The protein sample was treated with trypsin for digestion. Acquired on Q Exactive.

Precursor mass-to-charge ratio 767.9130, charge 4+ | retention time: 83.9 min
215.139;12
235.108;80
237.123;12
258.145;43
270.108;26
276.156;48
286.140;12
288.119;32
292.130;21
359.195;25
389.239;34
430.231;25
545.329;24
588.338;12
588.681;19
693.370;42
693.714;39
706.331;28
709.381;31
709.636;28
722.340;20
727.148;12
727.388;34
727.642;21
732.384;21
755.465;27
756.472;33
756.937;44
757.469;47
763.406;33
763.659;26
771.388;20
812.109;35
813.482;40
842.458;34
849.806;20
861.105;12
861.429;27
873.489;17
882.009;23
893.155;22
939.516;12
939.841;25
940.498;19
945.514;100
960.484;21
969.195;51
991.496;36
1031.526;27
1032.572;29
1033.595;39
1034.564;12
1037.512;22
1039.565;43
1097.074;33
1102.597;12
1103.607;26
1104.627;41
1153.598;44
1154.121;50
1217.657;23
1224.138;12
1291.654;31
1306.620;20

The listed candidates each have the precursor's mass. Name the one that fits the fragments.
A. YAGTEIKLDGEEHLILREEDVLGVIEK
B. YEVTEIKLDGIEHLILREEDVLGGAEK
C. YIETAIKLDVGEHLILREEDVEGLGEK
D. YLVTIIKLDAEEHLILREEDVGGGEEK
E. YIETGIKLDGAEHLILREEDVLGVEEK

Option A. The counts of b and y ions that match are 25 for A, 4 for B, 2 for C, 3 for D and 2 for E.

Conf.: secure, 99%
Explained peaks: y2 276.156, y3 389.239, y5 545.329, y7 757.469, y13^2 756.937, y14^2 813.482, y15^2 882.009, y15^3 588.338, y18^2 1039.565, y18^3 693.370, y19^2 1097.074, y20^2 1153.598, y21^2 1217.657, y21^3 812.109, y22^3 849.806, y25^3 945.514, y25^4 709.381, y26^3 969.195, y26^4 727.148, b2 235.108, b3 292.130, b7 763.406, b9 991.496, b12 1306.620, b13^2 722.340, b20^3 771.388, b23^3 861.105, y2-18 258.145, y15-17^2 873.489, b8-17^2 430.231, precursor-17^4 763.659, internal GTE-18 270.108, internal LDG 286.140, internal GTE 288.119, y25^4 iso1 709.636